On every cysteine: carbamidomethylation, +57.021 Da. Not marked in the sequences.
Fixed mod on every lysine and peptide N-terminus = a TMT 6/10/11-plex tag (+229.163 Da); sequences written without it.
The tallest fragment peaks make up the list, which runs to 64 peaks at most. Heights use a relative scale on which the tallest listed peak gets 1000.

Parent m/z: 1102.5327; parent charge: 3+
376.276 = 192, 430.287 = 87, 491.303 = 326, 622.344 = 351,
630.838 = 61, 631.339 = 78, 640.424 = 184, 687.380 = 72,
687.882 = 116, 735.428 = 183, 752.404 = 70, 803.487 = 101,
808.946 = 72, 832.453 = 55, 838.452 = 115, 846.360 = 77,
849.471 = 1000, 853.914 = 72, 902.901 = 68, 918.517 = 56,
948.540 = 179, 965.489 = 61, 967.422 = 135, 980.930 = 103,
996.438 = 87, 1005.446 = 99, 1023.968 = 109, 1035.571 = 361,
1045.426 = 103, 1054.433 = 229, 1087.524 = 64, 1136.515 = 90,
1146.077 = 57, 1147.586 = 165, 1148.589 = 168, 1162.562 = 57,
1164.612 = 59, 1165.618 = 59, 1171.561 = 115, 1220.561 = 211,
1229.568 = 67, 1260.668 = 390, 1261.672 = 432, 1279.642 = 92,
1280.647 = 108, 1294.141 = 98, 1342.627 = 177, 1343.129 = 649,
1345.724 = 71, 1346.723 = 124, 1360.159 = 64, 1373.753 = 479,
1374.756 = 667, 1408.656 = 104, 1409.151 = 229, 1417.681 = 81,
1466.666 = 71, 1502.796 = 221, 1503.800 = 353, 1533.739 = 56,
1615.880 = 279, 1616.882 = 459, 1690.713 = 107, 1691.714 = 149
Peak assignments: 376.276 y1 +K, 491.303 y2 +D, 622.344 y3 +M, 735.428 y4 +L, 849.471 y5 +N, 948.540 y6 +V, 1035.571 y7 +S, 1164.612 y8 +E, 1279.642 y9 +D, 1690.713 y12 +S(ph)DE, 430.287 b2 +VT, 640.424 b4 +PI, 803.487 b5 +Y, 918.517 b6 +D, 1147.586 b8 +ND, 1260.668 b9 +I, 1373.753 b10 +I, 1502.796 b11 +E, 1615.880 b12 +I, 832.453 y5-NH3, 1148.589 b8 13C, 1165.618 y8 13C, 1261.672 b9 13C, 1280.647 y9 13C, 1374.756 b10 13C, 1503.800 b11 13C, 1616.882 b12 13C, 1691.714 y12 13C
Proposed sequence: VTPIYDNDIIEIS(ph)DEDESVNLMDK
Posterior probability: 99%
PTMs: phosphorylation on S13
Intensity explained: 64%
Backbone bonds with an ion: 18 of 23
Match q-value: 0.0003
Source protein: HECT-type E3 ubiquitin transferase (PF3D7_0704600, C0H4K6)
Protein positions: 547-570
Taxon: Plasmodium falciparum
Precursor neutral mass: 3304.576 Da

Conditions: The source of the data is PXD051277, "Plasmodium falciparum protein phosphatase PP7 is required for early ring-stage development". Biological source: Plasmodium falciparum 3D7. The sample: strain: 3D7 DiCre PP7-HA:loxP; material: schizonts (saponin-lysed parasite pellet); medium: RPMI 1640 with Albumax II in human erythrocytes; extract: SMOAC phosphopeptide enrichment, basic reversed-phase fractionation; tmt channels: vehicle (DMSO) vs rapamycin-induced PP7 disruption, 5 each; fraction: fraction 4. Digest: trypsin. Mass spectrometer: Orbitrap Eclipse. Fragmentation method: CID.